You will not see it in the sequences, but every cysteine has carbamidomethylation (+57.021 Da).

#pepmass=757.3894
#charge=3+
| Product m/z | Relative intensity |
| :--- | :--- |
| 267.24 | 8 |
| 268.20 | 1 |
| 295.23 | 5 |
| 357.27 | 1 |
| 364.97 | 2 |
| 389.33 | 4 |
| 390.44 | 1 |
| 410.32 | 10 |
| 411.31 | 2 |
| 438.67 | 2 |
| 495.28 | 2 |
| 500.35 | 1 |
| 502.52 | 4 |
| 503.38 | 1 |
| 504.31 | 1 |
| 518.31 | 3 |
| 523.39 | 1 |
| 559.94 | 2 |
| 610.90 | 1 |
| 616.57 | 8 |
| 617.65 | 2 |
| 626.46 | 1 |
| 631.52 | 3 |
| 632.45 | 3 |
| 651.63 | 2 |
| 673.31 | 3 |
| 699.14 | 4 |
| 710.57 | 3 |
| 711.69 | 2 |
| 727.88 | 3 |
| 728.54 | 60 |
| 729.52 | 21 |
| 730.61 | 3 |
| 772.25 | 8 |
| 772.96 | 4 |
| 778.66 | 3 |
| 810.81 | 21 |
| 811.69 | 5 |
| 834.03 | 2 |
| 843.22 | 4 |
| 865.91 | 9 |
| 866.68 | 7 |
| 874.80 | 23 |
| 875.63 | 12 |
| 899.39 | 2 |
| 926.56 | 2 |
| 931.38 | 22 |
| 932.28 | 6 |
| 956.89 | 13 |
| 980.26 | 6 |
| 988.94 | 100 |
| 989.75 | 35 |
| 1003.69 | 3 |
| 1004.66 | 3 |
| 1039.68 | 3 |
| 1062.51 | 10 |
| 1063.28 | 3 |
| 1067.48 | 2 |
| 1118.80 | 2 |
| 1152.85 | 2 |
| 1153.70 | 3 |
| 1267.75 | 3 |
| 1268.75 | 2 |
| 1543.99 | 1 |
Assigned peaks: 389.33 y4, 518.31 y5, 631.52 y6, 728.54 y7, 364.97 y7++, 875.63 y8, 1003.69 y9, 502.52 y9++, 1118.80 y10, 616.57 y11++, 810.81 y14++, 874.80 y15++, 931.38 y16++, 988.94 y17++, 295.23 b2, 410.32 b3, 523.39 b4, 926.56 b7, 1039.68 b8, 1267.75 b10, 772.25 b12++, 710.57 y7-H2O, 267.24 a2, 865.91 y15-H2O++ or y15-NH3++, 1062.51 y18++ or b18++, 390.44 y4 iso1, 411.31 b3 iso1, 729.52 y7 iso1, 1268.75 b10 iso1
Proposed peptides: {"FFDLQM(+15.99)QLLDKFPIEGGQK": "99%"}
Protein: SH3 and PX domain-containing protein 2A (SH3PXD2A, Q5TCZ1)
Position in protein: 47-65
Residues the ladder does not order: M6-Q7, G16-K19

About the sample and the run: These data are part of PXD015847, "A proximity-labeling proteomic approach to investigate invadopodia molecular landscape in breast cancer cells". Organism: Homo sapiens. Recorded for this sample: strain: MDA-MB-231; material: cells; extract: avidin pulldown of biotinylated proteins. Proteolysis was carried out with trypsin. Instrument | LTQ Orbitrap Velos. Expect fragment mass errors of up to 0.5 m/z.